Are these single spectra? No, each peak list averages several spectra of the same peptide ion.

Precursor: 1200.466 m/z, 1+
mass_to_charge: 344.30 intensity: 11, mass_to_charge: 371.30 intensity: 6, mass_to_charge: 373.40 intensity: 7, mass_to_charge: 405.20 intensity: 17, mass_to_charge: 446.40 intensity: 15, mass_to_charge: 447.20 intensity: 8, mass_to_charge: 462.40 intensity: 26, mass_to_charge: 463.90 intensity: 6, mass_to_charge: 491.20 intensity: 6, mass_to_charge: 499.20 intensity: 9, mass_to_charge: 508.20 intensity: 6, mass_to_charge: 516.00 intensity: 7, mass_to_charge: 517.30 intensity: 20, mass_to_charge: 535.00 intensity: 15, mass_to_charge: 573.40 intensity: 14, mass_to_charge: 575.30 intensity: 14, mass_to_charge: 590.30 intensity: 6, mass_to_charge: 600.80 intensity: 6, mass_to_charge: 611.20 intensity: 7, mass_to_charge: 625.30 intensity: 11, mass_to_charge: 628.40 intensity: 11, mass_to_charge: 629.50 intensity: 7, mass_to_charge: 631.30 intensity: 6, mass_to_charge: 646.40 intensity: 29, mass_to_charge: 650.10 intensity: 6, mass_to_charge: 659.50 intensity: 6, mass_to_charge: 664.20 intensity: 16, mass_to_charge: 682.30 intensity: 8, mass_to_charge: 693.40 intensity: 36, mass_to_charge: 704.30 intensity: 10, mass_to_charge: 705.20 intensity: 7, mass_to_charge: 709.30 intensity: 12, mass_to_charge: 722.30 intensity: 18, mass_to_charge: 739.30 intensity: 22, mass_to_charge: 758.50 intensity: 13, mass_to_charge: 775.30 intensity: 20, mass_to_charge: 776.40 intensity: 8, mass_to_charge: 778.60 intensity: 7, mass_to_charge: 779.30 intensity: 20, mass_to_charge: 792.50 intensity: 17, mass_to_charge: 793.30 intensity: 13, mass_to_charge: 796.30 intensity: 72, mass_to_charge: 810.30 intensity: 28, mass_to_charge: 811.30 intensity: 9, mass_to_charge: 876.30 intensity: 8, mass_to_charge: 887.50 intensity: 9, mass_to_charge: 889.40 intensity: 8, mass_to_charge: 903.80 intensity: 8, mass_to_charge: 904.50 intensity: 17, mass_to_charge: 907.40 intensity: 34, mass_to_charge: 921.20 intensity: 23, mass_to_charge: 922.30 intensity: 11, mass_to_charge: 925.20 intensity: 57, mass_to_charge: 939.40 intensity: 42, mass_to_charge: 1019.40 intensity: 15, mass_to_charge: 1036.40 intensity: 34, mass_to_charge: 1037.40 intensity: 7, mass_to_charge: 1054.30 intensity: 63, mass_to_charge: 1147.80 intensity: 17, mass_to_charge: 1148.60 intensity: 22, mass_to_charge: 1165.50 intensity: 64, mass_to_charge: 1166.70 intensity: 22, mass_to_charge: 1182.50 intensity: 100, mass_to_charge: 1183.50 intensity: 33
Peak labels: 405.20 = b3 | 590.30 = y5 | 611.20 = b5 | 693.40 = y6 | 739.30 = b6 | 779.30 = y7-NH3 | 796.30 = y7 | 810.30 = b7 | 811.30 = b7 13C | 907.40 = y8-H2O | 925.20 = y8 | 939.40 = b8 | 1036.40 = b9-H2O | 1037.40 = b9-H2O 13C | 1054.30 = b9 | 1182.50 = precursor-H2O
Best match: FQECCQAEDK
Probability: 0.99
Alternative assignments: none in contention
Molecular formula: C48H73N13O19S2 | Calculated monoisotopic mass: 1199.4587 Da | Intensity explained: 46% | Order not shown by the fragments: F1-Q2

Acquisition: The biological material was derived from Bos taurus. The fragmentation method was CID. MS2 resolution: low (0.5 m/z tolerance).